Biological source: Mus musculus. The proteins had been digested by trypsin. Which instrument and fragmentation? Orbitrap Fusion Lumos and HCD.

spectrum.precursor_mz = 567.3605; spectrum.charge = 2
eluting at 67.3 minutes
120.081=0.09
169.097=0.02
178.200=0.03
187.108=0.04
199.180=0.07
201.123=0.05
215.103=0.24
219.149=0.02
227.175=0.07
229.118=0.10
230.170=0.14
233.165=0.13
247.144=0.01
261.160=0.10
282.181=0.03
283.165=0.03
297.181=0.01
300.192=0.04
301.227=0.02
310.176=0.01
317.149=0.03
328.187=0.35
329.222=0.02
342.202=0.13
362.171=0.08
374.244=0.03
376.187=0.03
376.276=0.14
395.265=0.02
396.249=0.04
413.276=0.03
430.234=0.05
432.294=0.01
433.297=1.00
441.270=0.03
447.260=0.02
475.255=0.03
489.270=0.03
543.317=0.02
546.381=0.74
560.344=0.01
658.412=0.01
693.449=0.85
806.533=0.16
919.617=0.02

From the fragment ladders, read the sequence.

The precursor sits at m/z 567.3605 with charge 2+, so the neutral mass is 1132.706 Da.

The y ladder begins at 19.018 (water plus a proton) and is read from the C-terminus:
y1 376.276: +357.258 = K(+229.16)
y2 433.297: +57.021 = G
y3 546.381: +113.084 = L/I
y4 693.449: +147.068 = F
y5 806.533: +113.084 = L/I
y6 919.617: +113.084 = L/I
Gap from the last y ion to MH+: 214.10 = a gap consistent with D + V

The b series goes from the N-terminus, and its starting value is a proton (1.007):
b2 215.103: +214.096 = a gap consistent with D + V
b3 328.187: +113.084 = L/I
b4 441.270: +113.083 = L/I

What the steps support is {214.096}LLFLGK(+229.16); they leave the rest open. Mass does not tell L from I, so L stands for either.

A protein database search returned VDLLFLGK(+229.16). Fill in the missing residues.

- VD: calculated 214.095, observed 214.096
Calculated mass 1132.706 Da; observed 1132.706 Da.

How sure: 0.99
Fragment ions: y1 = 376.276; y2 = 433.297; y3 = 546.381; y4 = 693.449; y5 = 806.533; y6 = 919.617; b2 = 215.103; b3 = 328.187; b4 = 441.270; b3-H2O = 310.176; a2 = 187.108; a3 = 300.192; a4 = 413.276; int(LL-CO) = 199.180; int(DL-CO) = 201.123; int(LL) = 227.175; int(DL) = 229.118; int(LF-CO) = 233.165; int(LF) = 261.160; int(DLL) = 342.202; int(LLF) = 374.244; int(DLLF) = 489.270; imm. F = 120.081; cleaved tag = 230.170